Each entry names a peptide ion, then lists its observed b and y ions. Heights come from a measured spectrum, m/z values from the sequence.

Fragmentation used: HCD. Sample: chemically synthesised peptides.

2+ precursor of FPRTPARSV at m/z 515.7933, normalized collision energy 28
118.0863   5 [y1] / 205.1183   29 [y2] / 245.1284   7 [b2] / 393.7327   44 [y7^2] / 401.2296   27 [b3] / 413.7378   100 [b7^2] / 442.2591   28 [y8^2] / 457.2538   35 [b8^2]
502.2773   15 [b4] / 529.3093   45 [y5] / 630.3569   68 [y6] / 670.3671   17 [b6]

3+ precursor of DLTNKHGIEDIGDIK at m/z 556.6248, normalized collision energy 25
147.1128   17 [y1] / 229.1183   15 [b2] / 260.1969   71 [y2] / 330.1660   3 [b3] / 355.1850   3 [b6^2] / 383.6957   6 [b7^2] / 432.2453   4 [y4] / 440.2378   6 [b8^2]
504.7591   6 [b9^2] / 545.3293   9 [y5] / 548.7853   4 [y10^2] / 562.2725   17 [b10^2] / 612.8328   3 [y11^2] / 618.8146   5 [b11^2] / 647.3253   7 [b12^2] / 660.3563   7 [y6]
669.8542   11 [y12^2] / 704.8388   100 [b13^2] / 720.3781   71 [y13^2] / 761.3808   4 [b14^2] / 766.3842   2 [b7] / 789.3989   16 [y7] / 879.4683   2 [b8] / 902.4829   2 [y8]
959.5044   6 [y9] / 1096.5634   3 [y10]

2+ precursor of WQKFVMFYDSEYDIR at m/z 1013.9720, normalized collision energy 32
175.1190   19 [y1] / 288.2030   100 [y2] / 315.1452   52 [b2] / 443.2401   11 [b3] / 566.2933   8 [y4] / 590.3085   35 [b4] / 689.3770   20 [b5] / 695.3359   4 [y5]
782.3679   41 [y6] / 820.4174   11 [b6] / 856.9031   36 [y13^2] / 897.3948   19 [y7] / 1060.4581   38 [y8] / 1207.5266   62 [y9] / 1338.5671   69 [y10] / 1437.6355   36 [y11]
1584.7039   27 [y12] / 1712.7988   10 [y13]

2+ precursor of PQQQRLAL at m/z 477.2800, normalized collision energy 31
132.1019   7 [y1] / 203.1390   5 [y2] / 226.1186   37 [b2] / 319.6721   20 [b5^2] / 354.1772   6 [b3] / 376.2141   14 [b6^2] / 411.7327   17 [b7^2] / 428.7536   2 [y7^2]
472.3242   8 [y4] / 482.2358   1 [b4] / 600.3828   22 [y5] / 638.3369   5 [b5] / 728.4413   100 [y6] / 751.4210   2 [b6] / 822.4581   6 [b7] / 856.4999   71 [y7]

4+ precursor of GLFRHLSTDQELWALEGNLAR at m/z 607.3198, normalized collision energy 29
175.1190   6 [y1] / 246.1561   8 [y2] / 359.2401   3 [y3] / 386.7192   7 [y7^2] / 406.2323   1 [b7^2] / 473.2831   8 [y4] / 474.2823   3 [b4] / 514.2696   7 [b9^2]
515.2775   3 [y9^2] / 528.6037   9 [b13^3] / 530.3045   72 [y5] / 552.2827   3 [b14^3] / 578.2989   18 [b10^2] / 611.3412   2 [b5] / 642.8202   100 [b11^2] / 659.3471   75 [y6]
699.3622   90 [b12^2] / 700.3701   26 [y12^2] / 724.4253   7 [b6] / 772.4312   45 [y7] / 792.4019   31 [b13^2] / 811.4573   2 [b7] / 827.9205   56 [b14^2] / 843.4683   29 [y8]
884.4625   5 [b15^2] / 912.5050   2 [b8] / 1027.5320   5 [b9] / 1029.5476   10 [y9] / 1284.6332   2 [b11] / 1397.7172   3 [b12]

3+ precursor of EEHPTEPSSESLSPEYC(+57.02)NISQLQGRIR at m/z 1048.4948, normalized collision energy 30
175.1190   5 [y1] / 396.1514   79 [b3] / 493.2041   2 [b4] / 594.2518   4 [b5] / 723.2944   19 [b6] / 754.3936   6 [y12^2] / 867.4412   9 [y14^2] / 910.9572   8 [y15^2]
967.4993   2 [y16^2] / 1011.0153   10 [y17^2] / 1075.5366   4 [y18^2] / 1119.0526   4 [y19^2] / 1162.5686   4 [y20^2] / 1211.0950   90 [y21^2] / 1275.6163   12 [y22^2] / 1326.1401   15 [y23^2]
1374.6665   100 [y24^2] / 1443.1959   2 [y25^2]

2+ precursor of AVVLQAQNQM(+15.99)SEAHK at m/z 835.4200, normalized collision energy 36
147.1128   6 [y1] / 171.1128   89 [b2] / 270.1812   100 [b3] / 284.1717   22 [y2] / 355.2088   17 [y3] / 383.2653   11 [b4] / 484.2514   9 [y4] / 511.3239   3 [b5]
571.2834   17 [y5] / 580.2617   4 [y10^2] / 718.3188   7 [y6] / 846.3774   5 [y7] / 960.4203   11 [y8] / 1088.4789   6 [y9] / 1159.5160   22 [y10] / 1287.5746   5 [y11]
1400.6587   6 [y12]